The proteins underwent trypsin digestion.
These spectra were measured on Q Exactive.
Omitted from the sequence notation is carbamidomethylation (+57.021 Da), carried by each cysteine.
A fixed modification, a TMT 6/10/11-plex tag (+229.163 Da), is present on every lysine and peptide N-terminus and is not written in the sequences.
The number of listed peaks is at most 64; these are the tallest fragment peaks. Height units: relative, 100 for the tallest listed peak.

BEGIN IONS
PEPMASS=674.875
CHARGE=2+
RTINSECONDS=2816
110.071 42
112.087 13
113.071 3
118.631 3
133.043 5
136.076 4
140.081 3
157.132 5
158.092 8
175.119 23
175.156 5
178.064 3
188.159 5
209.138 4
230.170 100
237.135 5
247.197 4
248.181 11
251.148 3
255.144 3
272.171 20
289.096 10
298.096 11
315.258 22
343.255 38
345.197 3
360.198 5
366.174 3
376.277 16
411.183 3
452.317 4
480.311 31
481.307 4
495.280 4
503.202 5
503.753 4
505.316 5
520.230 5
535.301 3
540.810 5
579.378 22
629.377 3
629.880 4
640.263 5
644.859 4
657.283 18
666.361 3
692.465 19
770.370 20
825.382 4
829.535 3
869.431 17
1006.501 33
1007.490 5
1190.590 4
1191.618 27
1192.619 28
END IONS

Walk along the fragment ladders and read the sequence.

Charge 2+ and m/z 674.875 put the neutral mass of the precursor at 1347.735 Da.

y ladder as read from the C-terminus, with water plus a proton (19.018) as the base:
y1 175.119: +156.101 = R
y3 360.198: +185.079 = possibly A + N, or G + Q
y4 520.230: +160.032 = C(+57.02)
y5 657.283: +137.053 = H
y6 770.370: +113.087 = L/I
y7 869.431: +99.061 = V
y8 1006.501: +137.070 = H
Spacing between the final y ion and MH+: 342.24 = L/I with the terminal +229.16

From a start of one proton (1.007), the b ions read from the N-terminal end:
b1 343.255: +342.248 = L/I with the terminal +229.16
b2 480.311: +137.056 = H
b3 579.378: +99.067 = V
b4 692.465: +113.087 = L/I
b5 829.535: +137.070 = H

From these steps alone: LHVLHC<185.079>R. Each L may be isoleucine.

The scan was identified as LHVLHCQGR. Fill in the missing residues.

185.079 = QG (calculated 185.080)
Total: 1347.740 Da calculated, 1347.735 Da from the precursor.

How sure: very high, 99%
Annotation:
* 110.07 = H immonium
* 112.09 = R-NH3 immonium
* 133.04 = C(cam) immonium
* 158.09 = y1-NH3
* 175.12 = y1
* 209.14 = internal HV-CO
* 230.17 = whole tag
* 237.14 = internal HV
* 251.15 = internal LH
* 289.10 = internal CQ
* 298.10 = internal HC
* 315.26 = a1
* 343.26 = b1
* 360.20 = y3
* 411.18 = internal LHC
* 452.32 = a2
* 480.31 = b2
* 495.28 = b6++
* 503.20 = y4-NH3
* 503.75 = y8++
* 520.23 = y4
* 579.38 = b3
* 640.26 = y5-NH3
* 657.28 = y5
* 666.36 = prec-NH3++
* 692.47 = b4
* 770.37 = y6
* 829.54 = b5
* 869.43 = y7
* 1006.50 = y8